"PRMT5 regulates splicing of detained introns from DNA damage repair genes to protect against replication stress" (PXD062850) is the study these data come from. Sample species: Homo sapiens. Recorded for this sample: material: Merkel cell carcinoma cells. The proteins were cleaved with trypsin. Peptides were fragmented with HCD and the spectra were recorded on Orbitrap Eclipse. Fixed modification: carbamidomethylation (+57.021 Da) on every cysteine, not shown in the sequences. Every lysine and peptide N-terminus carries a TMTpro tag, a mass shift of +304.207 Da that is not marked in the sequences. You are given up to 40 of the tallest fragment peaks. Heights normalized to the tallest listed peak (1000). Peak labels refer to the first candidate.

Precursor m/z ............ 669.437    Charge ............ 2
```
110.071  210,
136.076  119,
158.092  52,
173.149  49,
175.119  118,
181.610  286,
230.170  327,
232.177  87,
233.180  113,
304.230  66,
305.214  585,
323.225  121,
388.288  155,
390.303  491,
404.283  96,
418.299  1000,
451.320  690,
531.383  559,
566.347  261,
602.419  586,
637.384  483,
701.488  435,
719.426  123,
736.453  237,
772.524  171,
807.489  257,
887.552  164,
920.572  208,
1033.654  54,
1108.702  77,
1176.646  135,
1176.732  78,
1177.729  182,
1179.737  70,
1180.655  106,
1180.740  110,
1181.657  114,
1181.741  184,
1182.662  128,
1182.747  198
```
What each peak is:
451.320 y1
566.347 y2
637.384 y3
736.453 y4
807.489 y5
920.572 y6
418.299 b1
531.383 b2
602.419 b3
701.488 b4
772.524 b5
887.552 b6
719.426 y4-17
390.303 a1
305.214 intact tag
Hits:
1. ILAVADK [99%]
Elemental formula: C49[13C]14H110N10[15N]4O16; Intensity explained: 66%; Backbone bonds with an ion: 6 of 6; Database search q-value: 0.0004; Taxon: Homo sapiens; Order not fixed by the main ion series: none